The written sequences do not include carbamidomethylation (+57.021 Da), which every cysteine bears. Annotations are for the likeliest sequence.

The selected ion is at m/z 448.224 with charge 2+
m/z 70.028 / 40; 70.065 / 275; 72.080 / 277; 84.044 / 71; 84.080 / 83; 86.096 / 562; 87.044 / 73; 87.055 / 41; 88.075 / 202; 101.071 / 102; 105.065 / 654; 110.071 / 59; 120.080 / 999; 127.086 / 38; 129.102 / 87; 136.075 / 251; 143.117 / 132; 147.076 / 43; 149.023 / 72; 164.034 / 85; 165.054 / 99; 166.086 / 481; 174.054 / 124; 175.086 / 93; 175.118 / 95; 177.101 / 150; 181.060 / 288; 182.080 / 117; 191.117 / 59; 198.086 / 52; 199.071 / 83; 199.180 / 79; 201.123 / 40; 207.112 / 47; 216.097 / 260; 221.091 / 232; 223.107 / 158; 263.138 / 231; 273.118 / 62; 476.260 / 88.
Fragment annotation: 70.065 -> imm. P; 84.044 -> imm. Q-NH3; 101.071 -> imm. Q; 120.080 -> imm. F; 175.118 -> y(1); 198.086 -> b(2)-H2O; 199.071 -> b(2)-NH3; 216.097 -> b(2); 273.118 -> b(3); 476.260 -> y(4)
Peptide candidates:
1. SQGFGPFR: 0.50
2. other: 0.50
Observed mass: 894.433 Da

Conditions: Proteins were digested with trypsin. Peptides were fragmented with HCD.